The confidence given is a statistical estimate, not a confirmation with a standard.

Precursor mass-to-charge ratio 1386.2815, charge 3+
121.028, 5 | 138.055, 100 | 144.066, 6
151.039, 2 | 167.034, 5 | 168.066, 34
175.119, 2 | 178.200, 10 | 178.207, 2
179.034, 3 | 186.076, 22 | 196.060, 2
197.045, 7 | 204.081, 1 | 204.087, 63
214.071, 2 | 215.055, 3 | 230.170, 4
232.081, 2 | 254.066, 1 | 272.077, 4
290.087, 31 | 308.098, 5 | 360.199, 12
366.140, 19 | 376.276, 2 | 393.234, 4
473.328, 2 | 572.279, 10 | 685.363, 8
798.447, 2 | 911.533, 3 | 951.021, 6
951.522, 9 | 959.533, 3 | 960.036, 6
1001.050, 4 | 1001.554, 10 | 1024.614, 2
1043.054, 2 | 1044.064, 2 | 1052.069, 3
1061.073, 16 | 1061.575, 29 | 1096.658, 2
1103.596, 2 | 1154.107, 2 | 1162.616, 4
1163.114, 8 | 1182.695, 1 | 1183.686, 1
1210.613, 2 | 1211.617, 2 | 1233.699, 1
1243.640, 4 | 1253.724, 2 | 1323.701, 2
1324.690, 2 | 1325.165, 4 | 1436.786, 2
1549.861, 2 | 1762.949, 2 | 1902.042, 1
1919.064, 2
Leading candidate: [+229.1629]-YTGN[+2236.7623]ASALLILPDQGR picked at isotope +2 (confidence 0.90)
Modifications: a TMT 6/10/11-plex tag on the N-terminus and an N-glycan of composition HexNAc4Hex5NeuGc2 on N4
Molecular formula: C166[13C]4H277N28[15N]O89
Backbone bonds with an ion: 10 of 15
From protein: Serine protease inhibitor A3K (Serpina3k, P07759)
Stretches of unproven order: T2-N4, S6-A7, P12-D13, Q14-G15
Annotation: HexNAc fragment 138.055, HexNAc fragment 144.066, HexNAc-2H2O 168.066, y(1) 175.119, HexNAc-H2O 186.076, HexNAc 204.087, tag ion 230.170, NeuGc-H2O 290.087, NeuGc 308.098, y(3) 360.199, HexHexNAc 366.140, b(1) 393.234, y(5) 572.279, y(6) 685.363, y(7) 798.447, y(8) 911.533, Y0^2 959.533, Y0^2 13C 960.036, y(9) 1024.614, Y1^2 1061.073, Y1^2 13C 1061.575, b(9)-NH3 1103.596, Y2^2 1162.616, Y2^2 13C 1163.114, y(11) 1182.695, b(10) 1233.699, Y3^2 1243.640, y(12) 1253.724

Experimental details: The sample was prepared from Mus musculus. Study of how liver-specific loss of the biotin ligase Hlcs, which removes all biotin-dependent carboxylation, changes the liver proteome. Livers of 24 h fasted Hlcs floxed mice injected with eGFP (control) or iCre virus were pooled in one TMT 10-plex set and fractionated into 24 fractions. Recorded for this sample: run type: fraction series; material: liver; genotype: Hlcs floxed; time: 24 h fasted; tmt mix: eGFP-injected control and iCre-injected Hlcs liver knockout; fraction: 1. For digestion, trypsin was used. Instrument: Orbitrap Fusion Lumos (fragmentation by HCD).